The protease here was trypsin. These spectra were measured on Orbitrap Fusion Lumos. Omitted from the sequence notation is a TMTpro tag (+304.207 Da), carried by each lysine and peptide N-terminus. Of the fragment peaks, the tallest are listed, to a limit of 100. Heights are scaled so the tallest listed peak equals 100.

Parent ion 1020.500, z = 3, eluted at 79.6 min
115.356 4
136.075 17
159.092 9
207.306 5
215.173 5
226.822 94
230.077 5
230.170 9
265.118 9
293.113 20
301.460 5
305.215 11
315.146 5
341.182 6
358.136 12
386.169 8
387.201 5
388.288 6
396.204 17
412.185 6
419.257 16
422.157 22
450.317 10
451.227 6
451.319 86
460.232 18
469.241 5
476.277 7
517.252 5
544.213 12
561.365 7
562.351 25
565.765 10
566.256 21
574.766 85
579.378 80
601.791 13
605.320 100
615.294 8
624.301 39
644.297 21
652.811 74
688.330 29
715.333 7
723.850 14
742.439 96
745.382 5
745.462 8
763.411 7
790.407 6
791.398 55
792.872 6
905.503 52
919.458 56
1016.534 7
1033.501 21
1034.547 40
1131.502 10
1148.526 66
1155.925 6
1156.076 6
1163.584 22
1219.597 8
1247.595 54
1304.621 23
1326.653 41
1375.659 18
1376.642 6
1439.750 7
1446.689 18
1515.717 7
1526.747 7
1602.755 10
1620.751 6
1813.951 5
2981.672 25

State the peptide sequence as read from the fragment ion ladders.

Precursor m/z = 1020.500, charge = 3+, neutral mass = 3058.478 Da.

y series, C-terminal residue first, counted from water plus a proton (19.018):
y1 451.319: +432.301 = K(+304.21)
y2 579.378: +128.059 = Q
y3 742.439: +163.061 = Y
y4 905.503: +163.064 = Y
y5 1034.547: +129.044 = E
y6 1163.584: +129.037 = E
y7 1326.653: +163.069 = Y
MH+ - last y ion: 1732.83 = a gap, not read here

Reading from the N-terminal end, the b series starts at a proton (1.007):
b1 419.257: +418.250 = N with the terminal +304.21
b2 476.277: +57.020 = G
b3 605.320: +129.043 = E
b4 791.398: +186.078 = W
b5 919.458: +128.060 = Q
b6 1033.501: +114.043 = N
b7 1148.526: +115.025 = D
b8 1247.595: +99.069 = V
b9 1304.621: +57.026 = G
b10 1375.659: +71.038 = A
b11 1446.689: +71.030 = A
b13 1620.751: +174.062 = possibly A + C, or S + S

Given the precursor mass, the b ion at 1620.751 and the y ion at 1326.653 break bonds that are 113.09 apart: L/I

Putting the steps together: NGEWQNDVGAA[174.062]LYEEYYQK. This is not a full sequence. Mass does not tell L from I, so L stands for either.

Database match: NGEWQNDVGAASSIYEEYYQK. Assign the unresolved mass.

174.062 = SS (calculated 174.064)
Whole peptide: calculated 3058.481 Da, measured 3058.478.

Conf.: confident, 99%
Identified fragments: 136.08 = immonium Y, 159.09 = immonium W, 230.08 = int. ND, 265.12 = int. YE-CO, 293.11 = int. YE, 305.22 = whole tag, 315.15 = int. WQ, 358.14 = int. QND, 386.17 = int. NDVG, 419.26 = b1, 422.16 = int. YEE, 451.32 = y1, 476.28 = b2, 544.21 = int. WQND, 561.37 = y2-H2O, 562.35 = y2-NH3, 579.38 = y2, 605.32 = b3, 742.44 = y3, 791.40 = b4, 905.50 = y4, 919.46 = b5, 1016.53 = y5-H2O, 1033.50 = b6, 1034.55 = y5, 1131.50 = b7-NH3, 1148.53 = b7, 1163.58 = y6, 1219.60 = a8, 1247.60 = b8, 1304.62 = b9, 1326.65 = y7, 1375.66 = b10, 1446.69 = b11, 1515.72 = b12-H2O, 1602.76 = b13-H2O, 1620.75 = b13